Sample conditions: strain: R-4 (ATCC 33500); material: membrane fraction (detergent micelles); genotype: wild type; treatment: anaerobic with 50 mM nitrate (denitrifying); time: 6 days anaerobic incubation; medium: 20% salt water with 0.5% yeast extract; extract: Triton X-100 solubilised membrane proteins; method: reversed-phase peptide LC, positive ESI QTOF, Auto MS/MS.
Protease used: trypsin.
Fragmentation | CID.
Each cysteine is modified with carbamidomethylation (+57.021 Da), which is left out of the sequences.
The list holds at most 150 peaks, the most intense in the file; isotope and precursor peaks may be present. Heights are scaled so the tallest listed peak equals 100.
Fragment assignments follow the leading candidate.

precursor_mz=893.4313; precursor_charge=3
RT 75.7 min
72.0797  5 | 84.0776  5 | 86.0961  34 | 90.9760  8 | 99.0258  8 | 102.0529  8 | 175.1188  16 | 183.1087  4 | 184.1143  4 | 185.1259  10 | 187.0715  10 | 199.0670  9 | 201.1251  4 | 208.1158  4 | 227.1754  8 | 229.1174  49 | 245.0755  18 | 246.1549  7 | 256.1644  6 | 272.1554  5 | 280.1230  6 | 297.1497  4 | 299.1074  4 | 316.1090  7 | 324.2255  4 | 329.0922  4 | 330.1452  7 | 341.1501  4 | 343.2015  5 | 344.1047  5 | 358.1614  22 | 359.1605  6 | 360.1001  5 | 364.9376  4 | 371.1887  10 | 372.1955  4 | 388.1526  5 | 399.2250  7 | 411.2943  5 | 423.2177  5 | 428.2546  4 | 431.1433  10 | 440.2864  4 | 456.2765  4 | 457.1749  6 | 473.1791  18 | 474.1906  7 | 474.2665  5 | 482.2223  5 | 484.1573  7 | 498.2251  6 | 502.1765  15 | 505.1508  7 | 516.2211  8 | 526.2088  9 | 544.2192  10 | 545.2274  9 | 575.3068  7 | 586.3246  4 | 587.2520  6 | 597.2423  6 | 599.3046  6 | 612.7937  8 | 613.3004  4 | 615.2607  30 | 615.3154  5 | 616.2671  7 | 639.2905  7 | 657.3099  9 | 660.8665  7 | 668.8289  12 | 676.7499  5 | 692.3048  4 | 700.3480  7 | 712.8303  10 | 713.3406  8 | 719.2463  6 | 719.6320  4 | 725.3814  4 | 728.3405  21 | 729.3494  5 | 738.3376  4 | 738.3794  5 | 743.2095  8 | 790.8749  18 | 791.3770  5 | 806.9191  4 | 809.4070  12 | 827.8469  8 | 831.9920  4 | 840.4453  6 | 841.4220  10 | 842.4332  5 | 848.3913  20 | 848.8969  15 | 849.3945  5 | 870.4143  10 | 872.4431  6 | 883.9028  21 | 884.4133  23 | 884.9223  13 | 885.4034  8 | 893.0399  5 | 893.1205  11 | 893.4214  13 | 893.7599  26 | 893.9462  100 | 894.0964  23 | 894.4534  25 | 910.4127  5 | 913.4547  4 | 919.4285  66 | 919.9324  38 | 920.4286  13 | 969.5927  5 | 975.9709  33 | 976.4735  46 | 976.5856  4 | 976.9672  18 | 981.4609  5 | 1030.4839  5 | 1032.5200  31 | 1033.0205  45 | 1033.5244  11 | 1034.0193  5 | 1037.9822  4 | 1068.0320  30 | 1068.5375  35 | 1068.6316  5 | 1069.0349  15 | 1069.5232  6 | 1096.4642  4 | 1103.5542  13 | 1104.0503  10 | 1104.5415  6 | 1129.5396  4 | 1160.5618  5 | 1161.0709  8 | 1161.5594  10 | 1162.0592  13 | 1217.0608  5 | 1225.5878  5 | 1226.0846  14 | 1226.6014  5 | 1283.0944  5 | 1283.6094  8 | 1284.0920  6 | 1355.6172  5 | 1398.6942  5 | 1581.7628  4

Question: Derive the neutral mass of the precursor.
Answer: From (m/z − 1.00728) × 3 we get 2677.272 Da.

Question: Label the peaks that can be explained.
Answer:
y1+ +R: 175.1188
y2+ +A: 246.1549
y4+ +ID: 474.2665
y5+ +T: 575.3068
y6+ +Y: 738.3794
y7+ +A: 809.4070
y9+ +GD: 981.4609
y10+ +D: 1096.4642
y11++ +K: 612.7937
y13++ +AE: 712.8303
y15++ +GV: 790.8749
y16++ +D: 848.3913
y17++ +A: 883.9028
y18++ +A: 919.4285
y19++ +L: 975.9709
y20++ +L: 1032.5200
y21++ +A: 1068.0320
y22++ +A: 1103.5542
y23++ +D: 1161.0709
y24++ +E: 1225.5878
y25++ +D: 1283.0944
b2+ +LD: 229.1174
b3+ +E: 358.1614
b4+ +D: 473.1791
b5+ +A: 544.2192
b6+ +A: 615.2607
b7+ +L: 728.3405
b8+ +L: 841.4220
b24++: 1217.0608
y9-H2O++: 482.2223
y18-H2O++: 910.4127
b5-H2O+: 526.2088
b6-H2O+: 597.2423
a2+: 201.1251
a7+: 700.3480
parent+++: 893.4214
internal AL: 185.1259
internal DA: 187.0715
internal LL: 227.1754
internal DE: 245.0755
internal AAL: 256.1644
internal DED: 360.1001
internal DAAL: 371.1887
immonium V: 72.0797
immonium L/I: 86.0961
internal DAAL isotope: 372.1955
y11++ isotope: 613.3004
b6+ isotope: 616.2671
b7+ isotope: 729.3494
y15++ isotope: 791.3770
y16++ isotope: 848.8969
y16++ 2nd isotope: 849.3945
parent+++ isotope: 893.7599
parent+++ 2nd isotope: 894.0964
y18++ isotope: 919.9324
y18++ 2nd isotope: 920.4286
y19++ isotope: 976.4735
y19++ 2nd isotope: 976.9672
y20++ isotope: 1033.0205
y20++ 2nd isotope: 1033.5244
y20++ 3rd isotope: 1034.0193
y21++ isotope: 1068.5375
y21++ 2nd isotope: 1069.0349
y22++ isotope: 1104.0503

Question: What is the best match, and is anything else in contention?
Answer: LDEDAALLAADGVAEKDGDAYTIDAR [near certain]